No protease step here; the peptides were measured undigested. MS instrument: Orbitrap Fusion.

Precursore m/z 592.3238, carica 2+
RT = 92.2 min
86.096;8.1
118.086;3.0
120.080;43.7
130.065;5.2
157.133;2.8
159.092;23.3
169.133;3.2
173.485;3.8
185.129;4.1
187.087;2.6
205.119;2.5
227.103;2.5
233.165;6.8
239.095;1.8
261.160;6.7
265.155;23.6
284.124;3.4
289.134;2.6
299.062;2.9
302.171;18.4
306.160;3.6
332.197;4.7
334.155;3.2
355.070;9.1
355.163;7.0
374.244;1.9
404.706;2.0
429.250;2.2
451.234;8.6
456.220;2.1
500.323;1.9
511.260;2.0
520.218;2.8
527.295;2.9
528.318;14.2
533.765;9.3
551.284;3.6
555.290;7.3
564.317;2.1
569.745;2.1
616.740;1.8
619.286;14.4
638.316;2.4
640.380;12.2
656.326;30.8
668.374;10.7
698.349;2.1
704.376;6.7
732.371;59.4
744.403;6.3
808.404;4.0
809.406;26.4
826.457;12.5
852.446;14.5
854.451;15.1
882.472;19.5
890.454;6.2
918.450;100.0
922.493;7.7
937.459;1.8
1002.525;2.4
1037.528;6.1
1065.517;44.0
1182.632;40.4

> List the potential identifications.
#1 ALFPVPEGAPSV: almost certain, 99%

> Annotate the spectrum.
Imm-F 120.080
y7 656.326
b9 882.472
y3 302.171
y9 852.446
b5 528.318
Imm-L/I 86.096
internal PEGA 355.163
b3 332.197
b2 185.129
internal PVPEGA 551.284
internal PEG 284.124
y1 118.086
a2 157.133
y2 205.119
y7-H2O 638.316
b4 429.250
a5 500.323
Probable co-eluting peptide: RM(ox)DTVIWFV/2 at m/z 591.80, with y2 265.155, y3 451.234, b4 520.218, y4 564.317, b5 619.286, b6 732.371, b7 918.450, b8 1065.517